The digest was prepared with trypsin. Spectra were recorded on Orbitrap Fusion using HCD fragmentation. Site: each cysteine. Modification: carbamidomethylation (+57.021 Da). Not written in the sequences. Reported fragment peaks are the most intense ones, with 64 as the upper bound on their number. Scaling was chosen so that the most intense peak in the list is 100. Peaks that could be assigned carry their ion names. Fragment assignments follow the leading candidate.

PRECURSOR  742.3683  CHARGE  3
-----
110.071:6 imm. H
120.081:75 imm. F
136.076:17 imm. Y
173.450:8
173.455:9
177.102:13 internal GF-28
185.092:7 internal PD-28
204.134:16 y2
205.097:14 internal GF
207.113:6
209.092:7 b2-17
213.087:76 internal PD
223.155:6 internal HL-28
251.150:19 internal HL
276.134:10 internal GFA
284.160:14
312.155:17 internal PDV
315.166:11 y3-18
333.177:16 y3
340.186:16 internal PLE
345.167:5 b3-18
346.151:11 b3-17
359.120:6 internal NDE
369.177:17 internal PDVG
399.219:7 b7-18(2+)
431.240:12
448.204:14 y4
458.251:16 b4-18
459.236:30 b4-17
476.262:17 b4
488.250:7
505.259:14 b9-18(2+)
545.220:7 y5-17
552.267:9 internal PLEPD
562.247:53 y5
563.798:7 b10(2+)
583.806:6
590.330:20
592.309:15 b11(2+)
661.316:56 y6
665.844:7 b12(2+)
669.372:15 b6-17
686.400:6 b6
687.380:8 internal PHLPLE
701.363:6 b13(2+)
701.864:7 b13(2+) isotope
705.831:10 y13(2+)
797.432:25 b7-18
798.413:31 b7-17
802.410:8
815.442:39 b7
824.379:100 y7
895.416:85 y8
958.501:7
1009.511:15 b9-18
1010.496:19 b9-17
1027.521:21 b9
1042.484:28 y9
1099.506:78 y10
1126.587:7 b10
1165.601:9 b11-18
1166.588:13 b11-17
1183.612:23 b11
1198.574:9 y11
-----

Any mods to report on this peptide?
No modifications to list.

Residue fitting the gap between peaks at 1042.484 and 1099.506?
The gap comes to 57.022. The residue that fits is glycine (G), residue mass 57.021.

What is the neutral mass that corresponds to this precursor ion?
M = (m/z − 1.00728) × 3 = 2224.083 Da.

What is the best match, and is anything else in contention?
QPHLPLEPDVGFAYVNDEGK
Estimated probability: 0.99

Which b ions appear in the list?
b4, b6, b7, b9, b10, b11, b12 and b13.

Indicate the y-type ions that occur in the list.
y2, y3, y4, y5, y6, y7, y8, y9, y10, y11 and y13.